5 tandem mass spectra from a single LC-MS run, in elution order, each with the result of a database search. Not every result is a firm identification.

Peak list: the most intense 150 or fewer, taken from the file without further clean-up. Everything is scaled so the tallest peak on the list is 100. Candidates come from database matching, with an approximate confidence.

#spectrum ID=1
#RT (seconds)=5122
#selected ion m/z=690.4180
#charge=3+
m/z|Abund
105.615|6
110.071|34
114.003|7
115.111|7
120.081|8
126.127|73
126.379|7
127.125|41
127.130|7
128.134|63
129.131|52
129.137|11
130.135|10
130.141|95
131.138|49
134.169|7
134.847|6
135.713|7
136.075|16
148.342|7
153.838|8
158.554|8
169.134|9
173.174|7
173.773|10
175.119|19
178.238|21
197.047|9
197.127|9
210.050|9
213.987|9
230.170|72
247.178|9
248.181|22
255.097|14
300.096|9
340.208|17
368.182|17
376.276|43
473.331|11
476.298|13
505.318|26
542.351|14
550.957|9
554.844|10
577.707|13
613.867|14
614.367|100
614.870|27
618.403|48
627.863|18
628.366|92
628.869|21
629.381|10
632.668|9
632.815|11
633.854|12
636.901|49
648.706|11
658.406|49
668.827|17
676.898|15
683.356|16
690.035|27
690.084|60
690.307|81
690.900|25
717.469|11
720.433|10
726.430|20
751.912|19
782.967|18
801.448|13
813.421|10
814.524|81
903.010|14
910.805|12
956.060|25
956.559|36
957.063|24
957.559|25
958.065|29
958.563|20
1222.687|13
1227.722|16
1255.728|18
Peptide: no reliable match

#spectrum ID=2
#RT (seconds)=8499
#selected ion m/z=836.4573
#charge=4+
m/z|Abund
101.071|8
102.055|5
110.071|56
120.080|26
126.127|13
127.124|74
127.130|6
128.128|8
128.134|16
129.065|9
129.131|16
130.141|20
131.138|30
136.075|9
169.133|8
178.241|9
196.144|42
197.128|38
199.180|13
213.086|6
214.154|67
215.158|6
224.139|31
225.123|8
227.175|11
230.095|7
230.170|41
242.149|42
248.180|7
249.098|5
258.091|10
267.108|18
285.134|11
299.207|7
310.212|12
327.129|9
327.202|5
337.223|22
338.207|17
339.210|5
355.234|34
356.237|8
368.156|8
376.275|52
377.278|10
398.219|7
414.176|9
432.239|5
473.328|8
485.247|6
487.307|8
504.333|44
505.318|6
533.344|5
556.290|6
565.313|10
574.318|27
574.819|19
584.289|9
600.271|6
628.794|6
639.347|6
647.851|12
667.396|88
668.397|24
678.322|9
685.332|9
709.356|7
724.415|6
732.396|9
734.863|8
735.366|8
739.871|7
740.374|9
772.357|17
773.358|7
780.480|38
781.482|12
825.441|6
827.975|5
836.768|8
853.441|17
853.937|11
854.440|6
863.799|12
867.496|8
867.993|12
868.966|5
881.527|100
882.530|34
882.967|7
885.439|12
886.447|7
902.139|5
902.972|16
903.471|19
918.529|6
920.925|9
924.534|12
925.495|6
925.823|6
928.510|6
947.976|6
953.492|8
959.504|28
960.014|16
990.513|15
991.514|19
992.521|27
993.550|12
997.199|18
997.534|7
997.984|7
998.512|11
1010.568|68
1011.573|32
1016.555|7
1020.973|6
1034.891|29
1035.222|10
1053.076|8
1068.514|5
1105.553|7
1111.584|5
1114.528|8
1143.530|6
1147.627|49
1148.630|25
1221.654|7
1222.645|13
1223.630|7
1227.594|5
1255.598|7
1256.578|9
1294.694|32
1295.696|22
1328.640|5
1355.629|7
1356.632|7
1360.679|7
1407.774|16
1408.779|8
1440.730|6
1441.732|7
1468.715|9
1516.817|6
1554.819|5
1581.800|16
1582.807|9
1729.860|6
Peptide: QLLLTADDRVNPC[+57.0215]IGGVILFHETLYQK[+229.1629] (confident)
Modified residues: carbamidomethylation on C13 and a TMT 6/10/11-plex tag on K27 | Explained intensity: 67% | Protein match: Fructose-bisphosphate aldolase (ALDOA, A0ABI7ZTN8)
Assigned peaks: a1 at 101.071 | imm E at 102.055 | imm H at 110.071 | imm F at 120.080 | tag reporter at 126.127 | tag reporter at 127.124 | tag reporter at 127.130 | tag reporter at 128.128 | tag reporter at 128.134 | tag reporter at 129.131 | tag reporter at 130.141 | tag reporter at 131.138 | imm Y at 136.075 | internal-LL-CO at 199.180 | a2 at 214.154 | a2 13C at 215.158 | b2-H2O at 224.139 | b2-NH3 at 225.123 | internal-LL at 227.175 | internal-PC[+57.0215]-CO at 230.095 | intact tag at 230.170 | b2 at 242.149 | internal-HE-H2O at 249.098 | internal-PC[+57.0215] at 258.091 | internal-HE at 267.108 | internal-FH at 285.134 | internal-IGGV at 327.202 | b3-H2O at 337.223 | b3-NH3 at 338.207 | b3-NH3 13C at 339.210 | b3 at 355.234 | b3 13C at 356.237 | internal-HET at 368.156 | y1 at 376.275 | y1 13C at 377.278 | internal-LFH at 398.219 | internal-FHE at 414.176 | y8+++ at 432.239 | internal-DRVN at 485.247 | y2-NH3 at 487.307 | y2 at 504.333 | y7-H2O++ at 565.313 | y7++ at 574.318 | y7++ 13C at 574.819 | internal-PC[+57.0215]IGGV at 584.289 | y8++ at 647.851 | y3 at 667.396 | y3 13C at 668.397 | b13-H2O++ at 739.871 | b13-H2O++ 13C at 740.374 | y4 at 780.480 | y4 13C at 781.482 | y13++ at 867.496 | y13++ 13C at 867.993 | y5 at 881.527 | y5 13C at 882.530 | b17-H2O++ at 902.972 | b17-H2O++ 13C at 903.471 | b18-H2O++ at 959.504 | y6-NH3 at 993.550 | y6 at 1010.568 | y6 13C at 1011.573 | b19-NH3++ at 1016.555 | y7 at 1147.627 | y7 13C at 1148.630 | b11-H2O at 1221.654 | b11-NH3 at 1222.645 | y8 at 1294.694 | y8 13C at 1295.696 | y9 at 1407.774 | y9 13C at 1408.779

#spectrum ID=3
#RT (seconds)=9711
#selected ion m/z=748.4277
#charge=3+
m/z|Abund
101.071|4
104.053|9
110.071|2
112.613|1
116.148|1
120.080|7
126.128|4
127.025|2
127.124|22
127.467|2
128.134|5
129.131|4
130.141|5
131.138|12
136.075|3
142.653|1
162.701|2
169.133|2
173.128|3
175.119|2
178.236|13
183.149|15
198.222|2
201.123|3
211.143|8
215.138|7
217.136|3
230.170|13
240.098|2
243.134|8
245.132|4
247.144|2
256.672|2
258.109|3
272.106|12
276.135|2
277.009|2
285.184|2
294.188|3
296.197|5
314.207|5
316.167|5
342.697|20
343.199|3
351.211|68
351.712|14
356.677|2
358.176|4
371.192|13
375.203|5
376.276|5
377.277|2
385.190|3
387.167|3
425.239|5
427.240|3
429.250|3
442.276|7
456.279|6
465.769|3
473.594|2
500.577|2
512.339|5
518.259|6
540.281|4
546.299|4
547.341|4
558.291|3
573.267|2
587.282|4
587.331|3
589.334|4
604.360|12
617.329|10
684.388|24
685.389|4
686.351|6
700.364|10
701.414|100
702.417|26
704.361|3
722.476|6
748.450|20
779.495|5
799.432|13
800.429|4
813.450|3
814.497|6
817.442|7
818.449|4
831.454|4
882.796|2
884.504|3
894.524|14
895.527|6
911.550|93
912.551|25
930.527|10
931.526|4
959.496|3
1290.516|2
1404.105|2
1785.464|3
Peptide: LEQFVSILMASIPLPGK[+229.1629]GN (confident)
Modified residues: a TMT 6/10/11-plex tag on K17 | Explained intensity: 81% | Protein match: Purine nucleoside phosphorylase (PNP, A0ABI7XWD4)
Assigned peaks: imm Q at 101.071 | imm M at 104.053 | imm F at 120.080 | tag reporter at 126.128 | tag reporter at 127.124 | tag reporter at 128.134 | tag reporter at 129.131 | tag reporter at 130.141 | tag reporter at 131.138 | internal-SI-CO at 173.128 | internal-IP-CO at 183.149 | internal-SI at 201.123 | internal-IP at 211.143 | a2 at 215.138 | internal-LM-CO at 217.136 | intact tag at 230.170 | internal-EQ-H2O at 240.098 | b2 at 243.134 | internal-LM at 245.132 | internal-FV at 247.144 | internal-EQ at 258.109 | internal-QF at 276.135 | internal-SIL-H2O at 296.197 | internal-SIL at 314.207 | internal-LMA at 316.167 | y5-NH3++ at 342.697 | y5-NH3++ 13C at 343.199 | y5++ at 351.211 | y5++ 13C at 351.712 | b3 at 371.192 | internal-QFV at 375.203 | internal-ILMA at 429.250 | y7++ at 456.279 | internal-PGK[+229.1629] at 512.339 | b4 at 518.259 | y3 at 547.341 | y4-NH3 at 587.331 | a5 at 589.334 | y4 at 604.360 | b5 at 617.329 | y5-NH3 at 684.388 | y5-NH3 13C at 685.389 | b6-H2O at 686.351 | y5 at 701.414 | y5 13C at 702.417 | b6 at 704.361 | internal-PLPGK[+229.1629] at 722.476 | internal-PLPGK[+229.1629]G at 779.495 | b7-H2O at 799.432 | b7-H2O 13C at 800.429 | y6 at 814.497 | b7 at 817.442 | b7 13C at 818.449 | y7-NH3 at 894.524 | y7-NH3 13C at 895.527 | y7 at 911.550 | y7 13C at 912.551 | b8 at 930.527 | b8 13C at 931.526

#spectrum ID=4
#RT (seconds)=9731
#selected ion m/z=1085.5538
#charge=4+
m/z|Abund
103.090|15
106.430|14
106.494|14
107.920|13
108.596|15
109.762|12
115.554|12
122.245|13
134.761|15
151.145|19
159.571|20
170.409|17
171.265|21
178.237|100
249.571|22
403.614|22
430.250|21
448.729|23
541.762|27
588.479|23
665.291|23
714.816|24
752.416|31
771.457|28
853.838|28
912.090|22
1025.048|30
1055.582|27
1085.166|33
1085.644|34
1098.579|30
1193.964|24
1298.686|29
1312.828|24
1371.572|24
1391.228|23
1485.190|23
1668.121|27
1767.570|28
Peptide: [+229.1629]-AEPPQC[+57.0215]TSLAWSADGQTLFAGYTDNLVRVWQVTIGTR as its M+1 isotope (tentative)
Assigned peaks: b2 at 430.250 | b5 at 752.416 | y13++ at 771.457 | y18++ at 1025.048 | y19++ at 1098.579 | y25++ at 1391.228

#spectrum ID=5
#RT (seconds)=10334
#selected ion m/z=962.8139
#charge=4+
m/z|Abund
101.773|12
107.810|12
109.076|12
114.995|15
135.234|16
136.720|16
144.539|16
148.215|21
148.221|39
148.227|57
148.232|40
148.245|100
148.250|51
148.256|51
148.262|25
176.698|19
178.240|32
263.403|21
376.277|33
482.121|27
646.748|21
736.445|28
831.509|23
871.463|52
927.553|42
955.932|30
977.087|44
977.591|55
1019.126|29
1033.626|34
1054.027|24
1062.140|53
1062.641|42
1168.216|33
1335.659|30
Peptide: [+229.1629]-GIFPPLMEK[+229.1629]PTLAVIGLVQSLGAAIPTADLQAR as its M+2 isotope (tentative)
Assigned peaks: b9++ at 736.445 | y8 at 871.463 | b13++ at 927.553 | b14++ at 977.087 | b14++ 13C at 977.591 | b15++ at 1033.626 | b16++ at 1062.140 | b16++ 13C at 1062.641 | b18++ at 1168.216

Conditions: Origin (species): Felis catus. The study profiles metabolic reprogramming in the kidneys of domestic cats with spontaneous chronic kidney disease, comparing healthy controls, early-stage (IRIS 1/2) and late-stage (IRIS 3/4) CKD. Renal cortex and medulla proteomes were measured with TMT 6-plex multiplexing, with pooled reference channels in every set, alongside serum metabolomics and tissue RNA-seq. Sample conditions: material: kidney medulla. The proteins had been digested by trypsin. Instrument | Orbitrap Fusion Lumos.